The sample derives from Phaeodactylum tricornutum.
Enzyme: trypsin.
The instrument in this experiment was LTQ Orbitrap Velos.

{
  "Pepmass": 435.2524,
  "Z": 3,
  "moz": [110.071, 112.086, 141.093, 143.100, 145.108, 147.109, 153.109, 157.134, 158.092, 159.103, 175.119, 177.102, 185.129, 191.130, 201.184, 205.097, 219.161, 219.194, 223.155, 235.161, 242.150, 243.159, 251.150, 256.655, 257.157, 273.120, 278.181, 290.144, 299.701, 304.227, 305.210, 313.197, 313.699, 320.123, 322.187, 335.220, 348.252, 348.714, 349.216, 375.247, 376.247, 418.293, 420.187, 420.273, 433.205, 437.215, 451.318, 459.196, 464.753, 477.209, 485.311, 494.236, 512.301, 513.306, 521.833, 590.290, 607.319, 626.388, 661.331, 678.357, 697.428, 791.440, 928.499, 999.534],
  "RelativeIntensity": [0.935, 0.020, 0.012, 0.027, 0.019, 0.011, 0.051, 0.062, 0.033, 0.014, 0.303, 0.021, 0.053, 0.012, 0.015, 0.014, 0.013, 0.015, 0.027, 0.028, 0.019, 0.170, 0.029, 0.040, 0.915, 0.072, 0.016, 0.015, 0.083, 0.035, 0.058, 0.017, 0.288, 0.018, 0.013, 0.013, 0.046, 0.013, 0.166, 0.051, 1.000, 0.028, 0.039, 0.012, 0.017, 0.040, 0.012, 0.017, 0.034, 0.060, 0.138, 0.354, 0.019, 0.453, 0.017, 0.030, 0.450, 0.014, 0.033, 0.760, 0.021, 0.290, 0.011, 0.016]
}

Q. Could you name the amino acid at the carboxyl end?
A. R, arginine.

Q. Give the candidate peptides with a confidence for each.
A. (itraq8)-AHLALGFDR [confident, 99%]

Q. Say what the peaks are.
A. immonium H 110.071, immonium R-NH3 112.086, internal LA-CO 157.134, y1-NH3 158.092, y1 175.119, internal GF-CO 177.102, internal LA 185.129, internal GF 205.097, internal HL-CO 223.155, internal ALG 242.150, internal HL 251.150, b2^2+ 257.157, y2-NH3 273.120, y2 290.144, tag ion 305.210, b3^2+ 313.699, internal GFD 320.123, internal HLA 322.187, a1 348.252, b4^2+ 349.216, b1 376.247, y3-NH3 420.187, internal LGFD 433.205, y3 437.215, y8^2+ 464.753, y4-NH3 477.209, a2 485.311, y4 494.236, b2 513.306, y5-NH3 590.290, y5 607.319, b3 626.388, y6-NH3 661.331, y6 678.357, b4 697.428, y7 791.440, y8 928.499

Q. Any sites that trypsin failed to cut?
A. No site was missed.

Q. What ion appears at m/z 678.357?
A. m/z 678.357 represents y6, namely the last 6 residues (ALGFDR), charge 1+.

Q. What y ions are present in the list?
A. y1, y2, y3, y4, y5, y6, y7 and y8.

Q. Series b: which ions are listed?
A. b1, b2, b3 and b4.